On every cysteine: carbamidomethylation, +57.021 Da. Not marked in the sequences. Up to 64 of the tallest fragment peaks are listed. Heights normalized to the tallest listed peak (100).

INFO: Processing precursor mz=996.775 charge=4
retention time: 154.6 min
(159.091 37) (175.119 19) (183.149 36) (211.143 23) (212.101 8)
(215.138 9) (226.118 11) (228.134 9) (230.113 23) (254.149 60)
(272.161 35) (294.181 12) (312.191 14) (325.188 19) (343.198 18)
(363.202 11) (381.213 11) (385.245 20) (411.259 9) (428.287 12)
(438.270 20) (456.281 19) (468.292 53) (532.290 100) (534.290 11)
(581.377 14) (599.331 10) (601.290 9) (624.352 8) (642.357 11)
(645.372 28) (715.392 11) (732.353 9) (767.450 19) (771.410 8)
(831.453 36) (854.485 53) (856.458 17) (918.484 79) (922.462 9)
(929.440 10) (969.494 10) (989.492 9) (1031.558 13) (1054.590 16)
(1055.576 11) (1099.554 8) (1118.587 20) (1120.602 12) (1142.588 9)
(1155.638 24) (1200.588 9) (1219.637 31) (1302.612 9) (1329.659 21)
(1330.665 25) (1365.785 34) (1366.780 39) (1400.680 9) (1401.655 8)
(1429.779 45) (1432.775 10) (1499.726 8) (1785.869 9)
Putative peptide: GTLLAWDVSTERPNMIGITQVGSQPITSISWLPM[+15.9949]LR (prob. 0.90)
Formula: C177H287N47O53S2
Calculated monoisotopic mass: 3983.0649 Da
Explained intensity: 81%
Precursor neutral mass: 3983.071 Da
What each peak is: 532.290 is y4, 918.484 is y7, 254.149 is b3-H2O, 854.485 is y7-CH4SO, 468.292 is y4-CH4SO, 1429.779 is y12, 1366.780 is y12-CH4SO iso1, 159.091 is immonium W, 831.453 is y6, 183.149 is internal PI-CO, 272.161 is b3, 1365.785 is y12-CH4SO, 1219.637 is y10, 645.372 is y5, 1330.665 is b12 iso1, 211.143 is internal PI, 230.113 is internal TQ, 1329.659 is b12, 1118.587 is y9, 438.270 is b5-H2O, 385.245 is b4, 175.119 is y1, 767.450 is y6-CH4SO, 325.188 is internal ITQ-H2O, 456.281 is b5, 343.198 is internal ITQ, 856.458 is b8, 312.191 is internal PIT, 581.377 is y5-CH4SO, 1031.558 is y8, 428.287 is a5, 294.181 is internal PIT-H2O, 226.118 is internal QP, 642.357 is b6, 715.392 is y12++, 969.494 is b18-NH3++, 215.138 is internal TL, 228.134 is internal QV, 624.352 is b6-H2O, 212.101 is internal PN

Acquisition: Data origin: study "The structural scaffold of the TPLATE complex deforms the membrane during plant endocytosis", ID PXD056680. Organism(s): Arabidopsis thaliana. Protease for the digest: trypsin.